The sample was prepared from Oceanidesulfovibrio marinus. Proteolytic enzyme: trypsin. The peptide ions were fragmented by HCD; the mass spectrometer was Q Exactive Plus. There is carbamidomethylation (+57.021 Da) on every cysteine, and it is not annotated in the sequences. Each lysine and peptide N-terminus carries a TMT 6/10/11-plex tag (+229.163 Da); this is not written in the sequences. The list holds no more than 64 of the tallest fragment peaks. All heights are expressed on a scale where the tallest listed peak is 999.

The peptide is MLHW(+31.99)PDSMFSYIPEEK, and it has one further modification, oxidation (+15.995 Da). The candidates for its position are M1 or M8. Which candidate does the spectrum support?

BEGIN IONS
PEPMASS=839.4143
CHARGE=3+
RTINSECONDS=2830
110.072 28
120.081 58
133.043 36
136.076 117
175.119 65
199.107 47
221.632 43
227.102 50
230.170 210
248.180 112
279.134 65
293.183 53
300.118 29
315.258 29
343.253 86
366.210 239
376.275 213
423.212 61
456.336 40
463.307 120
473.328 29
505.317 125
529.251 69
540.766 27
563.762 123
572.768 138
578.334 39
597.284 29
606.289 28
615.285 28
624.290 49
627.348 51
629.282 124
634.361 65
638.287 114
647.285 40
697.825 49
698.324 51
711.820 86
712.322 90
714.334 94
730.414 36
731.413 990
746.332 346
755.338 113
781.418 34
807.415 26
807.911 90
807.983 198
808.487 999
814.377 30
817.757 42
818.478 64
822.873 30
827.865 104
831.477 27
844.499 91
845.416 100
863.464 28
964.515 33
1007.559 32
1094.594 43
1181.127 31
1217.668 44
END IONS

Looking at b6²⁺ at 529.251, b7²⁺ at 572.768 and b4 at 845.416, the match is with M1, not with M8. site: M1 | peptide: M(+15.99)LHW(+31.99)PDSMFSYIPEEK.

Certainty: highly likely
Fragment matches: immonium H = 110.072 | immonium F = 120.081 | immonium Y = 136.076 | int PE-CO = 199.107 | int PE = 227.102 | whole tag = 230.170 | int PDS = 300.118 | y4²⁺ = 366.210 | y1 = 376.275 | b4²⁺ = 423.212 | y2 = 505.317 | b6²⁺ = 529.251 | b7-H2O²⁺ = 563.762 | b7²⁺ = 572.768 | b3 = 627.348 | b8-H2O²⁺ = 629.282 | y3 = 634.361 | b8²⁺ = 638.287 | b9²⁺ = 711.820 | b9²⁺ isotope = 712.322 | y4 = 731.413 | b10-H2O²⁺ = 746.332 | b10²⁺ = 755.338 | b4-CH4SO = 781.418 | b11-H2O²⁺ = 827.865 | y5 = 844.499 | b4 = 845.416 | y6 = 1007.559 | y7 = 1094.594